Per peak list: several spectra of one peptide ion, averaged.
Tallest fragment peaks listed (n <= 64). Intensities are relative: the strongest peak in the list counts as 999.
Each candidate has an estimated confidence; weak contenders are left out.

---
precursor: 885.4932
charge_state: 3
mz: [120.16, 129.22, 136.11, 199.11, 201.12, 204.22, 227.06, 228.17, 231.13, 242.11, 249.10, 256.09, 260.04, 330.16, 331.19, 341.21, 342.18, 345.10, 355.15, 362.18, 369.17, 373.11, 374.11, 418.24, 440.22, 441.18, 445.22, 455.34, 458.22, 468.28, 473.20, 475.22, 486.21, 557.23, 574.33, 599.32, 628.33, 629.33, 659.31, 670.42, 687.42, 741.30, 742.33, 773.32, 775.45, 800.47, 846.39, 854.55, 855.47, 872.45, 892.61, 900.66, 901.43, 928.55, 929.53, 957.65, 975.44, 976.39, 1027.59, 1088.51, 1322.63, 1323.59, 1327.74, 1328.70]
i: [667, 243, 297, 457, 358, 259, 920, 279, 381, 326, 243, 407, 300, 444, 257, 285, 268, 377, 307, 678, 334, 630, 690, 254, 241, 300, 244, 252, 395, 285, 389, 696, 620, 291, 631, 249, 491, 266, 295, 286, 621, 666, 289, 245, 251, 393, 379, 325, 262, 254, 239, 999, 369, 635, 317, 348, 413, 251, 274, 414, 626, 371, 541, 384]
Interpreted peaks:
204.22  y2
362.18  y4
475.22  y5
574.33  y6
687.42  y7
800.47  y8
928.55  y9
1027.59  y10
957.65  y18++
260.04  b3
373.11  b4
486.21  b5
599.32  b6
741.30  b8
854.55  b9
557.23  y6-NH3
355.15  b4-H2O
468.28  b5-H2O
975.44  b19-H2O++
670.42  b7 or y7-NH3
120.16  imm F
742.33  b8 isotope
929.53  y9 isotope
Leading candidate: GSDILIAAIPEFVGEN(deam)VQIIVLGTGK (prob. 90%); alternatively GSDILIAAIPEFVGENVQ(deam)IIVLGTGK (prob. 5%)
The site of the modification is ambiguous.
Formula: C121H200N28O38 | Theoretical neutral mass: 2653.4578 Da | Bond coverage: 14 of 25

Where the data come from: Taxonomy: Zea mays. Fragment ions were generated by HCD. MS2 resolution: low (0.5 m/z tolerance).